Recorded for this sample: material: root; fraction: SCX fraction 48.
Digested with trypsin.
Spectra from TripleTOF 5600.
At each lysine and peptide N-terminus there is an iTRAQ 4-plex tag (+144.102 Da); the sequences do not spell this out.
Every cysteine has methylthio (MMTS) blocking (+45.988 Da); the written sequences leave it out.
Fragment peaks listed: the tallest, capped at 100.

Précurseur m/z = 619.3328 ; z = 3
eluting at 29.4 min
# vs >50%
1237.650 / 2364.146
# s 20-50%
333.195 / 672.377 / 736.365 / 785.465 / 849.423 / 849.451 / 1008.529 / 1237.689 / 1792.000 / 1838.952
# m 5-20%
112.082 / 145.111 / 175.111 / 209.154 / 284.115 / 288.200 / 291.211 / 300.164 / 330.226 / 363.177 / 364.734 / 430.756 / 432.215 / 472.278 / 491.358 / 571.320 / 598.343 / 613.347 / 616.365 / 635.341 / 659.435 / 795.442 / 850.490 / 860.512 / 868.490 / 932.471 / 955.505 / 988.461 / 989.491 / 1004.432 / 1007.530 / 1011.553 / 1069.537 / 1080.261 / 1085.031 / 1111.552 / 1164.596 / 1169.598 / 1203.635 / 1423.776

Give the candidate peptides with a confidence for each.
{"KIESNM(+15.99)LTEM(+15.99)ALR": "99%"}

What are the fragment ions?
209.154 -> b(1)^2, 288.200 -> y(2), 330.226 -> b(3)^2, 364.734 -> b(4)-H2O^2, 430.756 -> b(5)^2, 571.320 -> y(5)-CH4SO, 659.435 -> b(3), 736.365 -> y(6), 849.451 -> y(7), 860.512 -> b(5), 1007.530 -> b(6)